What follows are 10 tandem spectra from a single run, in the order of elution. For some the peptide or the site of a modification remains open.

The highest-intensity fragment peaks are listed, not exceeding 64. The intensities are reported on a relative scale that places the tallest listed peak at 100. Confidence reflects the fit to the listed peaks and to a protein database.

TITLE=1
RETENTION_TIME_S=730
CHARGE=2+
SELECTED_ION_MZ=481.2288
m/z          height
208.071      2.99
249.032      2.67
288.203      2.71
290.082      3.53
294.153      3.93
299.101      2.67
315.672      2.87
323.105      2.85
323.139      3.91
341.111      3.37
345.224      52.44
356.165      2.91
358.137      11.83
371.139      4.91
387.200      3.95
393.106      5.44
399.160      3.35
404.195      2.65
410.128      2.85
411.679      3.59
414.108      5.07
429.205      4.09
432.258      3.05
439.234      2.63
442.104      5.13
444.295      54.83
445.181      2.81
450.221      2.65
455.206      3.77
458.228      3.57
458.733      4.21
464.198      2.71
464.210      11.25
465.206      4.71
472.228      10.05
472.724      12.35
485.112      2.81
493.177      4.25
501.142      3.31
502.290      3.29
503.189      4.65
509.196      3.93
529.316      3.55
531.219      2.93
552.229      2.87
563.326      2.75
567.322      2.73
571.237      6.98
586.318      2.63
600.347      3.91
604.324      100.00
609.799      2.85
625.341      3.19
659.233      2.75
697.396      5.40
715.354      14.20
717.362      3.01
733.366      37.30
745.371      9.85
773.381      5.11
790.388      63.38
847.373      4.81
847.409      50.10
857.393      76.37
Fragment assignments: 604.324 = y5, 790.388 = y7, 444.295 = y4, 345.224 = y3, 847.409 = y8, 733.366 = y6, 715.354 = y6-H2O, 358.137 = b4, 472.228 = precursor-H2O++, 294.153 = y5-NH3++, 290.082 = int EC[Carbamidomethyl], 341.111 = b4-NH3, 501.142 = b5-NH3, 288.203 = y2
Proposed sequence: NGGEC[Carbamidomethyl]VGLR - 0.99
Elemental formula: C37H64N14O14S

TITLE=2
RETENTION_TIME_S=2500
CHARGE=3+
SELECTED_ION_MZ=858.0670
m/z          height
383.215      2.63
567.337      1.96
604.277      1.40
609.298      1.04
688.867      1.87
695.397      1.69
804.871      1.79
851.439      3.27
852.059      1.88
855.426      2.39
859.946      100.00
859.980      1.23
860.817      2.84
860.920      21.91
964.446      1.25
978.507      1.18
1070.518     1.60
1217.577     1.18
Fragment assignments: 383.215 = y3, 855.426 = y7, 567.337 = y5, 852.059 = precursor-H2O+++, 804.871 = y13++, 695.397 = y6, 1070.518 = y9, 964.446 = b8, 1217.577 = y10, 609.298 = y10++
Proposed sequence: EQTADKQYPYMFSQC[Carbamidomethyl]QAIHAR - 0.90
Elemental formula: C111H166N32O35S2

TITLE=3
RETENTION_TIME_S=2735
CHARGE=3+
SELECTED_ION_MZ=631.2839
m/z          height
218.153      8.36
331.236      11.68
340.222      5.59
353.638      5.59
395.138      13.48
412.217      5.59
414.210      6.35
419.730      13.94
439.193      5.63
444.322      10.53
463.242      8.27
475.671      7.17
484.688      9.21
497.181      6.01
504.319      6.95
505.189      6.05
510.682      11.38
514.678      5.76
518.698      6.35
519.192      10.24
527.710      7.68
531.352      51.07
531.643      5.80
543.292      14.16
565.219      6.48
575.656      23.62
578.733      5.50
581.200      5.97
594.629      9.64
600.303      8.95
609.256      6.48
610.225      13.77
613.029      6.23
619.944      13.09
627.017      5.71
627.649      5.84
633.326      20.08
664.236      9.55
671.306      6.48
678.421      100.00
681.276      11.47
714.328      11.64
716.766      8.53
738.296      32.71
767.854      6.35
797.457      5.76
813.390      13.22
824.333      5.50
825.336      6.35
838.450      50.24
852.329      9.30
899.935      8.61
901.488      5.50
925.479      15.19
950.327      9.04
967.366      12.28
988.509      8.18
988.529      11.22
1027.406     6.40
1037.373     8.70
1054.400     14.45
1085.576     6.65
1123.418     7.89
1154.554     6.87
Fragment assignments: 678.421 = y6, 531.352 = y5, 838.450 = y7, 738.296 = b6, 925.479 = y8, 1054.400 = b9, 419.730 = y7++, 395.138 = int SC[Carbamidomethyl]F, 967.366 = b8, 331.236 = y3, 444.322 = y4, 519.192 = b9-NH3++, 852.329 = b7, 950.327 = b8-NH3, 1037.373 = b9-NH3, 218.153 = y2, 463.242 = y8++, 527.710 = b9++, 475.671 = b8-NH3++, 1154.554 = y10, 609.256 = b5, 518.698 = b9-H2O++, 767.854 = y13++
Proposed sequence: GNWHNENDSC[Carbamidomethyl]FSLLAK - 0.99
Elemental formula: C81H118N24O27S

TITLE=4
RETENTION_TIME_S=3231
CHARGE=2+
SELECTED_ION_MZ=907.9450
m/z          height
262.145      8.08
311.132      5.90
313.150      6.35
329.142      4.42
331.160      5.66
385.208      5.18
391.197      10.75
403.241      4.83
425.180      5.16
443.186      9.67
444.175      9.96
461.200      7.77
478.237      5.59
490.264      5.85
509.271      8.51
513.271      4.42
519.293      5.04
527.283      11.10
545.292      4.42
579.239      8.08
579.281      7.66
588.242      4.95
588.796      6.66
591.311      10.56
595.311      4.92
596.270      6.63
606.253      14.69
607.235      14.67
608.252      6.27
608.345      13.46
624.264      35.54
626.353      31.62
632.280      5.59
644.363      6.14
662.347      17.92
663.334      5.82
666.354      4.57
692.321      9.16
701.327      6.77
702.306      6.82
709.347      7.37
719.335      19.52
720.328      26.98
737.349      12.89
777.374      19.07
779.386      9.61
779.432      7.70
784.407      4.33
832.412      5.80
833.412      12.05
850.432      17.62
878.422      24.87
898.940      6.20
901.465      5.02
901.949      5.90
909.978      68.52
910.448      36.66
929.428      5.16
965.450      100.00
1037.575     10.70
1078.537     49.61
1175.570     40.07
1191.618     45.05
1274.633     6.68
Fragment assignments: 965.450 = y9, 1078.537 = y10, 1191.618 = y11, 624.264 = b6, 720.328 = b7-NH3, 878.422 = y8, 719.335 = b7-H2O, 777.374 = y7, 662.347 = y6, 850.432 = b8, 606.253 = b6-H2O, 607.235 = b6-NH3, 737.349 = b7, 833.412 = b8-NH3, 391.197 = int NYL, 591.311 = y5, 444.175 = b5-NH3, 443.186 = b5-H2O, 461.200 = b5, 596.270 = a6, 898.940 = precursor-H2O++, 490.264 = y4, 329.142 = b4-H2O
Proposed sequence: SATSNYLISTDATDLSR - 0.99
Elemental formula: C75H123N21O31

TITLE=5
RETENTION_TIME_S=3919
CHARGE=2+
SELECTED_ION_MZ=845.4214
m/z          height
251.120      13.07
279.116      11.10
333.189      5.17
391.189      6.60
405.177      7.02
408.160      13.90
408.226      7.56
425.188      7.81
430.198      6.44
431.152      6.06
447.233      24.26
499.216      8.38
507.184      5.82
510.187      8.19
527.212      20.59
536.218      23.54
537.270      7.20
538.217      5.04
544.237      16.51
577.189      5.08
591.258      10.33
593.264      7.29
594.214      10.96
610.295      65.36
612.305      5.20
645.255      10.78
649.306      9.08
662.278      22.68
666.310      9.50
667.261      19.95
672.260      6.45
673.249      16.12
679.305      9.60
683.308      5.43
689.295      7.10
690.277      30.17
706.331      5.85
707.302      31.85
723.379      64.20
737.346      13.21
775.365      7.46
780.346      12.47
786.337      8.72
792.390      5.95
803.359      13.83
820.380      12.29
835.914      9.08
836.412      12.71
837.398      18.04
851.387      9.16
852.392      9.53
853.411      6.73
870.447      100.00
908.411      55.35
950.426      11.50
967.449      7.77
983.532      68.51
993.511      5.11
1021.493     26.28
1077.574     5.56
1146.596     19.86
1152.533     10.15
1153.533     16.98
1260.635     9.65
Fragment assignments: 870.447 = y7, 983.532 = y8, 610.295 = y5, 723.379 = y6, 707.302 = b6, 690.277 = b6-NH3, 447.233 = y4, 527.212 = b5-NH3, 1146.596 = y9, 544.237 = b5, 803.359 = b7-NH3, 836.412 = precursor-H2O++, 820.380 = b7, 950.426 = b8-NH3, 1260.635 = y10, 679.305 = a6, 967.449 = b8, 593.264 = y5-NH3, 689.295 = b6-H2O, 853.411 = y7-NH3, 430.198 = b4, 431.152 = int SDNN, 792.390 = a7, 507.184 = int DNNY, 333.189 = y3
Proposed sequence: LSDNNYLFLYNSAR - 0.99
Elemental formula: C76H112N20O24
Probably co-isolated: MFEQMIGNAEEFNK (2+, m/z 844.38): 279.116 = b2, 408.160 = b3, 408.226 = y3, 536.218 = b4, 537.270 = y4, 666.310 = y5, 667.261 = b5, 737.346 = y6, 780.346 = b6, 851.387 = y7, 908.411 = y8, 1021.493 = y9, 1152.533 = y10

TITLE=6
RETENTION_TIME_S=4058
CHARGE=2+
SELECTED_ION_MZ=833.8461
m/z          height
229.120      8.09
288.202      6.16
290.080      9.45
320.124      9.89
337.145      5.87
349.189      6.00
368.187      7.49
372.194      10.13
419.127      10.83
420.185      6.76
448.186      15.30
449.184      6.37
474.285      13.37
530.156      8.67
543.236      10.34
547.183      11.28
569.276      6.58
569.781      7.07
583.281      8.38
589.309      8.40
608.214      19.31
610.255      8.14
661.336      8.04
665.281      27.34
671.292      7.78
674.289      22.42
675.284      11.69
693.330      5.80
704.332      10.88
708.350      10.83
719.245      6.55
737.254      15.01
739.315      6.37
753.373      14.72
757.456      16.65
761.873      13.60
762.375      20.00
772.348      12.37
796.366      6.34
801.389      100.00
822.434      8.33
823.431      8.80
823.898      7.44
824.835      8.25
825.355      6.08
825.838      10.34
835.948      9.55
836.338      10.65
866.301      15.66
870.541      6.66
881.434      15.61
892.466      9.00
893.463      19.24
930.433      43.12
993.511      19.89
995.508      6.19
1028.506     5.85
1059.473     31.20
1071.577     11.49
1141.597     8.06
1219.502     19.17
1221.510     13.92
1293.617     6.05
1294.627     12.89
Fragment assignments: 801.389 = y6, 930.433 = y7, 1059.473 = y8, 665.281 = y10-H2O++, 674.289 = y10++, 608.214 = b5, 1219.502 = y9, 866.301 = b7, 448.186 = b4, 737.254 = b6, 474.285 = y3, 547.183 = int QC[Carbamidomethyl]EE, 704.332 = y5, 419.127 = int C[Carbamidomethyl]EE, 320.124 = b3, 290.080 = int C[Carbamidomethyl]E, 589.309 = y4, 824.835 = precursor-H2O++, 610.255 = y9++, 420.185 = a4, 719.245 = b6-H2O, 739.315 = y11-NH3++, 288.202 = y2
Proposed sequence: DGFQC[Carbamidomethyl]EEPDDWLR - 0.99
Elemental formula: C71H99N19O26S

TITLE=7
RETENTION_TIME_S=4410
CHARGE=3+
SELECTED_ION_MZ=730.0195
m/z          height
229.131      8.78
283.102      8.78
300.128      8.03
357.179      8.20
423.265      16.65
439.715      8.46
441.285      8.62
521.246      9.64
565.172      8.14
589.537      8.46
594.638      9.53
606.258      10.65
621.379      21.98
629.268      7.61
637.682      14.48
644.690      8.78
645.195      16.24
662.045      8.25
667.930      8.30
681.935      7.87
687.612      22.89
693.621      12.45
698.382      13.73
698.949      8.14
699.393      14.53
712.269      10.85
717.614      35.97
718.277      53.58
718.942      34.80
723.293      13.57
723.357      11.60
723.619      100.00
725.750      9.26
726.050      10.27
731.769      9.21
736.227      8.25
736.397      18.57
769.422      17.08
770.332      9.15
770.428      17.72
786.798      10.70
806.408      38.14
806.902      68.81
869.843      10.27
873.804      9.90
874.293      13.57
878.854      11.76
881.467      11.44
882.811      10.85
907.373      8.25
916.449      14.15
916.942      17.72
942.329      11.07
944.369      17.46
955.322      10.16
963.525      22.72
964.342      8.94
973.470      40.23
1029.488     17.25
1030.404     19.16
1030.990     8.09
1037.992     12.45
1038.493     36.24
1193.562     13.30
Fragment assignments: 973.470 = y16++, 806.408 = y13++, 1029.488 = y17-NH3++, 916.449 = y15++, 1193.562 = y9, 1037.992 = y17++, 439.715 = y6-H2O++, 357.179 = b3
Proposed sequence: IENGYPLHAPEAYFTYFR - 0.90
Elemental formula: C105H142N24O28

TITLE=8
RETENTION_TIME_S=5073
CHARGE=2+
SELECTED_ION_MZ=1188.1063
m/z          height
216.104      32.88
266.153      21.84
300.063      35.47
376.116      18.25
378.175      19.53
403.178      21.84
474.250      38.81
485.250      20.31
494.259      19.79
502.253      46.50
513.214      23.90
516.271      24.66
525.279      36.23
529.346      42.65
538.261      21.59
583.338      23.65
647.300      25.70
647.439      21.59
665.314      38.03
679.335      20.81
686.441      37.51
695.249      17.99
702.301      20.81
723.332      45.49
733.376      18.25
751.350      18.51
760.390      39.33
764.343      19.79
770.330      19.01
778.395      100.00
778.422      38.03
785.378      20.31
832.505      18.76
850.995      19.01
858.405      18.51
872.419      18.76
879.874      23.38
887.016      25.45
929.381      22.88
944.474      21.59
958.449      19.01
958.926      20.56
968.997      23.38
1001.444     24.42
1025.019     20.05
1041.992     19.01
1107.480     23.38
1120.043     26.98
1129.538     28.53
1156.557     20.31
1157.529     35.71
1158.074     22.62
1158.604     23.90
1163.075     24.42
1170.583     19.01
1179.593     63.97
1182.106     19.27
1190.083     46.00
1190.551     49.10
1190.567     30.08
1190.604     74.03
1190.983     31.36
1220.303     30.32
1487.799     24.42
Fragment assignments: 1179.593 = precursor-NH3++, 529.346 = y4, 785.378 = b7, 832.505 = y7, 872.419 = b8
Proposed sequence: LNVNTNESPSAGPFDFGVLIQR - 0.60 / something unlisted - 0.40

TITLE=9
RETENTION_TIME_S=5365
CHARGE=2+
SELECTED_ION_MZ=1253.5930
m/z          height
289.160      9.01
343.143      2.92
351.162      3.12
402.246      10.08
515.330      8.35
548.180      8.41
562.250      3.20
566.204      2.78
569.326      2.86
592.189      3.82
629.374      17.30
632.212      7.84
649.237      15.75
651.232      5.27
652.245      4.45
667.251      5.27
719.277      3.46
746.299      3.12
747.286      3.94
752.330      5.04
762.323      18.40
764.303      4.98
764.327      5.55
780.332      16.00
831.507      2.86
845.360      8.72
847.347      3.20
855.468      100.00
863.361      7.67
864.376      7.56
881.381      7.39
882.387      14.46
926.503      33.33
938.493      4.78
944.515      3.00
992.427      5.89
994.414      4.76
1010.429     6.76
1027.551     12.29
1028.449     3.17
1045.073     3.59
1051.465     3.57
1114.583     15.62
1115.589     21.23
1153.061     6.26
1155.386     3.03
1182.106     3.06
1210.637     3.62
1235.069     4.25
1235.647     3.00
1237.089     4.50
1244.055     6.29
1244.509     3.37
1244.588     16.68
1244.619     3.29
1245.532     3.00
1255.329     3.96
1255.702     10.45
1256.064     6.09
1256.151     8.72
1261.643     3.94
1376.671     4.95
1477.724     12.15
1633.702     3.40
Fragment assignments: 1115.589 = y10, 762.323 = b7-H2O, 1244.588 = precursor-H2O++, 780.332 = b7, 649.237 = b6-H2O, 863.361 = b8-H2O, 881.381 = b8, 1010.429 = b9-H2O, 1153.061 = y20++, 667.251 = b6, 1633.702 = b15-NH3, 1244.509 = b11, 1244.619 = y11-H2O, 1028.449 = b9, 566.204 = b5
Proposed sequence: SNC[Carbamidomethyl]FGTLTFTDFSTAPENLLDR - 0.90
Elemental formula: C109H164N28O38S

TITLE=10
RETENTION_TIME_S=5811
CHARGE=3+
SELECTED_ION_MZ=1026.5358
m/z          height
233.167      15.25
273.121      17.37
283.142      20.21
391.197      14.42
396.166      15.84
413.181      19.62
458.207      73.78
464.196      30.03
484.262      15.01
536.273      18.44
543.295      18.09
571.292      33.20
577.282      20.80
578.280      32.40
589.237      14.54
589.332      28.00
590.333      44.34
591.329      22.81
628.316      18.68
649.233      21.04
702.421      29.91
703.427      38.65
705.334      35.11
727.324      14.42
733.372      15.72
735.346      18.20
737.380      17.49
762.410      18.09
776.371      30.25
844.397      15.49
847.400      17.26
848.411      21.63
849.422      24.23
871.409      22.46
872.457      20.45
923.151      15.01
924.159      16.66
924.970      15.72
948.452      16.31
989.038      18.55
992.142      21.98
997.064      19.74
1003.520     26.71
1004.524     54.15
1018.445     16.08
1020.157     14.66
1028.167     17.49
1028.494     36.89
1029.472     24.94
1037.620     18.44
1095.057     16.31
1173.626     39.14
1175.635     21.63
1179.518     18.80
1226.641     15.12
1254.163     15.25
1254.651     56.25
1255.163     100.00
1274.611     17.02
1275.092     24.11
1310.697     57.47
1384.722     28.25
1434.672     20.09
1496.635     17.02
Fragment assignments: 458.207 = b3, 1310.697 = y24++, 571.292 = b4, 283.142 = a2, 628.316 = b5, 543.295 = a4, 762.410 = y14++, 1254.163 = y23++, 923.151 = y25+++
Proposed sequence: FYFIGDDDLLEILGQSTNPTVIQTHLK - 0.60 / something unlisted - 0.40

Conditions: Species: Adineta vaga. Recorded for this sample: material: whole animal soluble protein extract. For digestion, trypsin was used. The peptides were measured on timsTOF Pro.